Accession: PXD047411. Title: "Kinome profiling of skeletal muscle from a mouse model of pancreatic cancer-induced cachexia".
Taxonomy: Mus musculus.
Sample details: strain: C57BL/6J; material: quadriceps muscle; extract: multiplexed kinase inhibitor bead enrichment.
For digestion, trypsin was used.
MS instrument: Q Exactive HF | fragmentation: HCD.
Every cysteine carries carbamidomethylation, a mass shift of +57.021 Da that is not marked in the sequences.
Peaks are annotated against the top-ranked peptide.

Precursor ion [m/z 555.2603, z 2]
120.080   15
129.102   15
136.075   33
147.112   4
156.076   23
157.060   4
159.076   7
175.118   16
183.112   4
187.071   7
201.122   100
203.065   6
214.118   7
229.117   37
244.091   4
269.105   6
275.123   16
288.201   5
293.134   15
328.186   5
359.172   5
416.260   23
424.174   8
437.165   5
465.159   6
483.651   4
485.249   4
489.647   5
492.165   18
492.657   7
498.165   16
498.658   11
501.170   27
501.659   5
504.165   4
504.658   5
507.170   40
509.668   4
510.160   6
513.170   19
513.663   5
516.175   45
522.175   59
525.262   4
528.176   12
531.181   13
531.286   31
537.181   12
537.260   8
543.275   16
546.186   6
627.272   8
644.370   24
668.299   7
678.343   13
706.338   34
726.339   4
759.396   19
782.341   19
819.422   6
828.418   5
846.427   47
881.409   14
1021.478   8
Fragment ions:
156.076  y_1
293.134  y_2
424.174  y_3
537.260  y_4
668.299  y_5
782.341  y_6
881.409  y_7
229.117  b_2
328.186  b_3
275.123  y_2-H2O
201.122  a_2
359.172  internal NML
Sequence: DIVNMLMHH
Conf.: high, 99%
Could also be: none
Modified residues: none; Molecular formula: C47H76N14O13S2; Calculated monoisotopic mass: 1108.5158 Da; Bond coverage: 7 of 8